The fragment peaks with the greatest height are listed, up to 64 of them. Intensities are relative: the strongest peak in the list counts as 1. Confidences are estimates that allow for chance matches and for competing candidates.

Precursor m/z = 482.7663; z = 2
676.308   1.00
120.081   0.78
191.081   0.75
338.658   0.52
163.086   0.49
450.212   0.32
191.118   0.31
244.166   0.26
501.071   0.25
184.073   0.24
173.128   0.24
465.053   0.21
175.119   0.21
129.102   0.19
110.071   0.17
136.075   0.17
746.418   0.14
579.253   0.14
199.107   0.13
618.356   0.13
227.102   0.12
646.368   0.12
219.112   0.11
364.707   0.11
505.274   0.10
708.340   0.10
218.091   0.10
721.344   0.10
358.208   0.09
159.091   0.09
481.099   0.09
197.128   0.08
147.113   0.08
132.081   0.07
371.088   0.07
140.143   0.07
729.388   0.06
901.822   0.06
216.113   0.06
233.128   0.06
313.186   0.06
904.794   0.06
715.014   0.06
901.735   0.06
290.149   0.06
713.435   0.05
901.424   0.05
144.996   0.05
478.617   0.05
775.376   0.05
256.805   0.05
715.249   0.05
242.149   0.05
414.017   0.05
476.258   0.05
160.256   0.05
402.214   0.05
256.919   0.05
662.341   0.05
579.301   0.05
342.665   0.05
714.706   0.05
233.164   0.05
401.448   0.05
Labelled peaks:
147.113,y1 +K
244.166,y2 +P
358.208,y3 +N
505.274,y4 +F
618.356,y5 +L
746.418,y6 +Q
219.112,b2 +AF
129.102,y1-H2O
729.388,y6-NH3
191.118,a2
120.081,Imm-F
Best hit: AFQLFNPK [0.99]
Precursor error: +0.3 ppm | Bond coverage: 6 of 7

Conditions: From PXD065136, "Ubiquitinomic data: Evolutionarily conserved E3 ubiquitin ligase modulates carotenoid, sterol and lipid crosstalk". The sample material stems from Phaffia rhodozyma. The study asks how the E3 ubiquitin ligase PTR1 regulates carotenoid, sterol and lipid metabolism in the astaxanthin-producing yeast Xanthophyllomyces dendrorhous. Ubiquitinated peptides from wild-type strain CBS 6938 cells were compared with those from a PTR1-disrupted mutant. Proteins were extracted from 12 h cultures in urea buffer, alkylated with iodoacetamide, digested with trypsin and desalted on C18. K-ε-GG peptides were enriched by antibody. Analysis used nanoLC C18 on a Q Exactive HF-X in positive mode, DDA top20 with HCD. Sample details: strain: CBS 6938; genotype: wild type; material: cells; time: 12 h culture; extract: K-ε-GG ubiquitin remnant peptide enrichment. The sample was digested using trypsin. The peptide ions were fragmented by HCD; the mass spectrometer was Q Exactive HF-X.